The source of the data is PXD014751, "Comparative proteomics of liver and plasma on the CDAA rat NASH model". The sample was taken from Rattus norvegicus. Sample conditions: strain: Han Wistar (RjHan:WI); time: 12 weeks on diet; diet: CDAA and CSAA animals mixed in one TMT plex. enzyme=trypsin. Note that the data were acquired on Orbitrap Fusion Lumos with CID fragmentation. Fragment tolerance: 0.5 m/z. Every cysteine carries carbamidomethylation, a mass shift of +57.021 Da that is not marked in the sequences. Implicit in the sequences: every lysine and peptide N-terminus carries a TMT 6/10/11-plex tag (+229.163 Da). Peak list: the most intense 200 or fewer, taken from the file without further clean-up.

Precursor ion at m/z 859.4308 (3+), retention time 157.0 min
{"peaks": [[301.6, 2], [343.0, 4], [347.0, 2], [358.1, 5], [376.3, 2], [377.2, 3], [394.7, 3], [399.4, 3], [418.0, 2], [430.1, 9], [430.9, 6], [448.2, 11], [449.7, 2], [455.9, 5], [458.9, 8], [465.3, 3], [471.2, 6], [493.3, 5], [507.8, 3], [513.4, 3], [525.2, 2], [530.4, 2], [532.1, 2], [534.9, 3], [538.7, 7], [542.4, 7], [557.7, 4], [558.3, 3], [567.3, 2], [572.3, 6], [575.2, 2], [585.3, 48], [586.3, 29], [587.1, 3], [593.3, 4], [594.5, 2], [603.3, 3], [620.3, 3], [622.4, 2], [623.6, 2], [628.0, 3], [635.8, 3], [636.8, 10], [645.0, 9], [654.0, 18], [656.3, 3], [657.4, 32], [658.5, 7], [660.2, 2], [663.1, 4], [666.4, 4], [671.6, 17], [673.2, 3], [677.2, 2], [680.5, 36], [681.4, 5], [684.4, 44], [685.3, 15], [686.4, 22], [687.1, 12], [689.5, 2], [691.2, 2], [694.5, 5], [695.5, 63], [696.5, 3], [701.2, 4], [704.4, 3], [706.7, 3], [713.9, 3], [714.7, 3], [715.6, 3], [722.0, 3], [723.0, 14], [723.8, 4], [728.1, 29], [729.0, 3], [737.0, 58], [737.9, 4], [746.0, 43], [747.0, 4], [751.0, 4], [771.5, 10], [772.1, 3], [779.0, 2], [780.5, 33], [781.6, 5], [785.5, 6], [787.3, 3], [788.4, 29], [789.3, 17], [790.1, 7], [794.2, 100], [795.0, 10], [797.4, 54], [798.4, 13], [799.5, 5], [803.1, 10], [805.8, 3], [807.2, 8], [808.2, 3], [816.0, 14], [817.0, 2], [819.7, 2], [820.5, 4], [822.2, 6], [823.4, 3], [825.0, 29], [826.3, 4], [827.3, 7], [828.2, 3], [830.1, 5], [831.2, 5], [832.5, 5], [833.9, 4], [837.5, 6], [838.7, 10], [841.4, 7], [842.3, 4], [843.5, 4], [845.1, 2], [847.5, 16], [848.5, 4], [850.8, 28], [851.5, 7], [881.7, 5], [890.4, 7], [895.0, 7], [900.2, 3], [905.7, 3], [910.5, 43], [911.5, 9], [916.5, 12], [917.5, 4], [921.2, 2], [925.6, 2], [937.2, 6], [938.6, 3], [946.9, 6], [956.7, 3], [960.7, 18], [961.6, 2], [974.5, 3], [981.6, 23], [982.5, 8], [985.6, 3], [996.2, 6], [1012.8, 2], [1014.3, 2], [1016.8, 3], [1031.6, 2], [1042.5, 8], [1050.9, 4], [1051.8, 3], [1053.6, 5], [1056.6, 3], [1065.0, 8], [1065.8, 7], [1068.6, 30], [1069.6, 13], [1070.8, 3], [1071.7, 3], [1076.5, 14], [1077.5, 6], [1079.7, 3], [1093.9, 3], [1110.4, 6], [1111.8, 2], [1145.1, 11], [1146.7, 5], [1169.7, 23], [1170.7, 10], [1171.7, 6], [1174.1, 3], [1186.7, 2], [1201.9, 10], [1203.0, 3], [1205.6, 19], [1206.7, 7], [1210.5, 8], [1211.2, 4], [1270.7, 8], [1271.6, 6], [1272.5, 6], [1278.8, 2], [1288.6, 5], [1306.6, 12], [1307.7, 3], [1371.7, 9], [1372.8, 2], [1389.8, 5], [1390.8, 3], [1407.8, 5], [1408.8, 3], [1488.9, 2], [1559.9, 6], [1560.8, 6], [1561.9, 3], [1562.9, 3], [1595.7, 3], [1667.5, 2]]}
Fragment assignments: 448.2 = y3, 542.4 = b3, 585.3 = y4, 645.0 = b10-H2O++, 654.0 = b10++, 657.4 = b4, 658.5 = b4 13C, 684.4 = y5, 685.3 = y5 13C, 686.4 = y12++, 695.5 = b11-H2O++, 746.0 = b12-H2O++, 771.5 = b5-NH3, 788.4 = b5, 789.3 = b5 13C, 797.4 = y6, 825.0 = b14-H2O++, 910.5 = y7, 911.5 = y7 13C, 916.5 = b7, 917.5 = b7 13C, 960.7 = y17++, 981.6 = y8, 982.5 = y8 13C, 1065.0 = b18++, 1068.6 = y9, 1069.6 = y9 13C, 1076.5 = b8, 1077.5 = b8 13C, 1145.1 = b19++, 1169.7 = y10, 1170.7 = y10 13C, 1201.9 = b20++, 1205.6 = b9, 1206.7 = b9 13C, 1270.7 = y11, 1271.6 = y11 13C, 1306.6 = b10, 1307.7 = b10 13C, 1371.7 = y12, 1372.8 = y12 13C, 1595.7 = b13
Suggested sequence: QIADMAGCETTTSAIIVHCLR (very high, 99%)
Modifications: only the fixed ones | Mass error: -2.1 ppm | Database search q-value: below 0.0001 | From protein: Liver carboxylesterase 1F (Ces1f, Q64573) | Protein positions: 266-286 | Protein's organism: Rattus norvegicus | Precursor neutral mass: 2575.271 Da